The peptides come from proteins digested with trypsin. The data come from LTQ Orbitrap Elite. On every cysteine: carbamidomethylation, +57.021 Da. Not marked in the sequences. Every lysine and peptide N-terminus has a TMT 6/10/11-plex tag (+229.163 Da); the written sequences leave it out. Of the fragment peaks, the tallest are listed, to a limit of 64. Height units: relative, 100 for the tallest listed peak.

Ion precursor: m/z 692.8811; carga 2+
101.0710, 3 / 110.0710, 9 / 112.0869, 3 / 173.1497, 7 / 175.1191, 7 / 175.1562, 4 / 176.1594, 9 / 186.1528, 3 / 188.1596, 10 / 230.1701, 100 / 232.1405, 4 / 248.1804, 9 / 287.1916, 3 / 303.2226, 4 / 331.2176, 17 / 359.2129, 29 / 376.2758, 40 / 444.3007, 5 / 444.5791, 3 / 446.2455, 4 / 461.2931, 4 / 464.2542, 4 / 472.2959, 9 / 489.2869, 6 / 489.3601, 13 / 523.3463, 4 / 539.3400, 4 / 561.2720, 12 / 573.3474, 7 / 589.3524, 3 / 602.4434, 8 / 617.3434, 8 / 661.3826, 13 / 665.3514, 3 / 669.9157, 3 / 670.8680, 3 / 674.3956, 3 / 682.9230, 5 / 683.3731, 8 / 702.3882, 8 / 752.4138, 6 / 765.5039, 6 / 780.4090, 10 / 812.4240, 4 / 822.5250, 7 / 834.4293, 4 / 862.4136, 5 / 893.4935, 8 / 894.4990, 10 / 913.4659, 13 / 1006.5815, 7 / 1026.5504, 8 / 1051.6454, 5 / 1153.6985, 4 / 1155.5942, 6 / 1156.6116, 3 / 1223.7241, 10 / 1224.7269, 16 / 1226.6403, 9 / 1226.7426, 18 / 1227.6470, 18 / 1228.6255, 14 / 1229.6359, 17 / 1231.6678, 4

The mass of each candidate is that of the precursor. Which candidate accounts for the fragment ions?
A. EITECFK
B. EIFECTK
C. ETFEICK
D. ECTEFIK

A
For the b and y ions, the match counts are 11 for A, 5 for B, 3 for C and 4 for D.

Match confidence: secure
Assignments: y1 = 376.2758 | y2 = 523.3463 | y3 = 683.3731 | y4 = 812.4240 | y5 = 913.4659 | y6 = 1026.5504 | b1 = 359.2129 | b2 = 472.2959 | b3 = 573.3474 | b4 = 702.3882 | b5 = 862.4136 | a1 = 331.2176 | a2 = 444.3007 | a4 = 674.3956 | a5 = 834.4293 | whole tag = 230.1701